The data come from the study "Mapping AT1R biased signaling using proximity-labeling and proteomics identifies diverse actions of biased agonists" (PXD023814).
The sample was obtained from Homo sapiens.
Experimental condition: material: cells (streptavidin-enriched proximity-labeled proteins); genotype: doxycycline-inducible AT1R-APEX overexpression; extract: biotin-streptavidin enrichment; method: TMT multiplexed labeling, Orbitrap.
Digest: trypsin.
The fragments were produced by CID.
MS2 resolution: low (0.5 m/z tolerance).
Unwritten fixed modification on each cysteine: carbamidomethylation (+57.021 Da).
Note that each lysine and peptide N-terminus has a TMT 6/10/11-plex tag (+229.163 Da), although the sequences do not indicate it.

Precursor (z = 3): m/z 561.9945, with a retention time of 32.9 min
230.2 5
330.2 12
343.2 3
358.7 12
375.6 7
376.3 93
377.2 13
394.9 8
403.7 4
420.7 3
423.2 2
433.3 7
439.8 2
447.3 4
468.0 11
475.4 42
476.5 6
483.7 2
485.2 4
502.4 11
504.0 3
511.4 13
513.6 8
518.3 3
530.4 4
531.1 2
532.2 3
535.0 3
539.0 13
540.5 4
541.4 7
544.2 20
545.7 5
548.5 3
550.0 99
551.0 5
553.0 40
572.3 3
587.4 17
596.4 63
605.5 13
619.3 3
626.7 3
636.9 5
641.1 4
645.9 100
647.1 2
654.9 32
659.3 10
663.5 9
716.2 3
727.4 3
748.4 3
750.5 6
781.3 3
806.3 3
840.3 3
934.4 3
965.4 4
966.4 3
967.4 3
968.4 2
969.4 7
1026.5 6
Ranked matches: {"TVAASFQSTSVK": 0.99}
Modified residues: only the fixed ones
Monoisotopic mass: 1682.9609 Da
Bond coverage: 7 of 11
Precursor neutral mass: 1682.962 Da
Order not fixed by the main ion series: T1-A4, T9-S10
Peak labels: 330.2 is b5++, 376.3 is y1, 377.2 is y1 13C, 439.8 is y6++, 468.0 is b7++, 475.4 is y2, 476.5 is y2 13C, 502.4 is b8-H2O++, 511.4 is b8++, 544.2 is y3-H2O or a4, 553.0 is b9-H2O++, 572.3 is b4, 596.4 is b10-H2O++, 605.5 is b10++, 645.9 is b11-H2O++, 654.9 is b11++, 659.3 is b5, 663.5 is y4, 750.5 is y5, 934.4 is b7